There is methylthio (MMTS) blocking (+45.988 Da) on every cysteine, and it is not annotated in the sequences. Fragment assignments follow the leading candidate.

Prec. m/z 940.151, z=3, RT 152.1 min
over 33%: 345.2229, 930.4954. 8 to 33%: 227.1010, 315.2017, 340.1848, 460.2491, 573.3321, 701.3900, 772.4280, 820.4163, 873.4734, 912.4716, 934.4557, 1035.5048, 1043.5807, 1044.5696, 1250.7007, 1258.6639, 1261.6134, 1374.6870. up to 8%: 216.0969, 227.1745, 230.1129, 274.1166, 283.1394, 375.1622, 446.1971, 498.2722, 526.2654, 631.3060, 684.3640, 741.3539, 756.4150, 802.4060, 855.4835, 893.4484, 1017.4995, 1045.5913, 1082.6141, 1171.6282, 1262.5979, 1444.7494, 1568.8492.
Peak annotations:
930.4954	y9
345.2229	y3
1043.5807	y10
1258.6639	y12
772.4280	y7
1035.5048	b10
1374.6870	b13
701.3900	y6
873.4734	y8
227.1010	int(PE)
820.4163	b8
460.2491	y4
340.1848	int(PEL)
573.3321	y5
934.4557	b9
1171.6282	y11
216.0969	int(NT)
1444.7494	y13
230.1129	b3
1017.4995	b10-18
446.1971	b5-18
526.2654	int(PELW)
631.3060	b12^2+
375.1622	b4-18
684.3640	y6-17
802.4060	b8-18
741.3539	int(PELWSQ)
274.1166	int(WS)
Peptide candidates:
- AASYADKINTPELWSQIGTAQLDGLR (0.99)
Chemical formula: C124H196N34O41
Intensity explained: 81%
Bonds covered: 16 of 25
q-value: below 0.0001
Source protein: Clathrin heavy chain (CHC1, P22137)
Protein positions: 1101-1126
Observed mass: 2817.431 Da

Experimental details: Origin (species): Saccharomyces cerevisiae. Sample details: material: whole cell lysate, affinity pulldown eluate; medium: YPD; time: mid-exponential phase. Proteolytic enzyme: trypsin. Run on Q Exactive.